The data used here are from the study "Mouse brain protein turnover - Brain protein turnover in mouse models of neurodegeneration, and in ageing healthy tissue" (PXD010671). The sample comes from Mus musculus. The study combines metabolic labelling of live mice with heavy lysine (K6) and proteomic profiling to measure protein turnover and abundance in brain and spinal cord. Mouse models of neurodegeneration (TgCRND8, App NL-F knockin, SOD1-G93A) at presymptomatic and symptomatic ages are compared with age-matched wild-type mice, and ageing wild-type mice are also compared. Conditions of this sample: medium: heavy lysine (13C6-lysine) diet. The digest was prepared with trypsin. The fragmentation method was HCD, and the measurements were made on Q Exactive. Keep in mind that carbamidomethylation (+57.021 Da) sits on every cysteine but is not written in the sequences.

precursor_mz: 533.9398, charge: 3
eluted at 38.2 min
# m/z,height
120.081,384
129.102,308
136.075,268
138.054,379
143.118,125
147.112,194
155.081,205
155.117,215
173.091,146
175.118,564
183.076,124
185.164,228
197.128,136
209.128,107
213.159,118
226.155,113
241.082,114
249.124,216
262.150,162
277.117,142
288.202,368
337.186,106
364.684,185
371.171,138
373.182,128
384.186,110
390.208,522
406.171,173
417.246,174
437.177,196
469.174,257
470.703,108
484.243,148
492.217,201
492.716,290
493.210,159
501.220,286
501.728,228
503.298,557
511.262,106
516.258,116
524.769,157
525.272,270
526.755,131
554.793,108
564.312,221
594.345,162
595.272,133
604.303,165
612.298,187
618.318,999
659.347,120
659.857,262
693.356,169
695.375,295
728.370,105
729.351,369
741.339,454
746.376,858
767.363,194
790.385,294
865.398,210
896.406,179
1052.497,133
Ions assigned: 175.118 = y1 +R | 262.150 = y2 +S | 390.208 = y3 +Q | 618.318 = y5 +DI | 746.376 = y6 +Q | 226.155 = b2 +(+26.02)-AK | 484.243 = b4 +EE | 612.298 = b5 +Q | 741.339 = b6 +E | 371.171 = b6²⁺ | 373.182 = y3-NH3 | 728.370 = y6-H2O | 729.351 = y6-NH3 | 364.684 = y6-H2O²⁺ | 209.128 = b2-NH3 | 337.186 = b3-H2O | 595.272 = b5-NH3
Best match: (+26.02)-AKEEQELQDIQSR, 85%; else none of these, 15%
Precursor error: +4.7 ppm
Cleavages seen: 9 of 12
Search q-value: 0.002
Taxon: Mus musculus
Precursor neutral mass: 1598.798 Da
Order taken from the database: A1-K2, D9-I10